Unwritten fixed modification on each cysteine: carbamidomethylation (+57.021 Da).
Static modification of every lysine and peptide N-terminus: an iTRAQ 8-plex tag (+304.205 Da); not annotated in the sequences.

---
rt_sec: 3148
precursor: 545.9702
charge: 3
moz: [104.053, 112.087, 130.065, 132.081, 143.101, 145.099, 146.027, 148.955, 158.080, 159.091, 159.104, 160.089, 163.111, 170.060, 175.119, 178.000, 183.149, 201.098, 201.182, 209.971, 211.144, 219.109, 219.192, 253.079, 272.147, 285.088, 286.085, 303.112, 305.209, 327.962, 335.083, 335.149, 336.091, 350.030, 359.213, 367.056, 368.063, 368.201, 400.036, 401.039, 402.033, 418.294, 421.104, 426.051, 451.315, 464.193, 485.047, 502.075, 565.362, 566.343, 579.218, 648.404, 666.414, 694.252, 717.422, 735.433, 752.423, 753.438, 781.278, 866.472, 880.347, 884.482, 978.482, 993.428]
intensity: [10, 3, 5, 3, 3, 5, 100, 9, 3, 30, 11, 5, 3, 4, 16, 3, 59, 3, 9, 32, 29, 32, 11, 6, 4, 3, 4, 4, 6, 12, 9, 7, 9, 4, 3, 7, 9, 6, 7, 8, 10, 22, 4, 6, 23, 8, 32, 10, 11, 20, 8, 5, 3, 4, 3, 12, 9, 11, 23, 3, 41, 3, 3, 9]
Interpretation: LFTSMWDK, 0.99
Mods: only the fixed ones; Molecular formula: C62[13C]14H118N16[15N]2O19S; Bond coverage: 7 of 7; Order not fixed by the main ion series: none
Explained peaks:
imm M	104.053
imm W	159.091
intact tag	305.209
y3-NH3^2	368.201
b1	418.294
y1	451.315
b2	565.362
y2	566.343
b3-H2O	648.404
b3	666.414
b4-H2O	735.433
y3	752.423
b4	753.438
b5-H2O	866.472
b5	884.482

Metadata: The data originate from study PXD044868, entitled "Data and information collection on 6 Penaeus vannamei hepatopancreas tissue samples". Source organism: Penaeus vannamei. The sample: material: hepatopancreas; treatment: white spot syndrome virus infection; time: 12 h post infection. Proteolysis was carried out with trypsin. Instrument for these spectra: Q Exactive HF.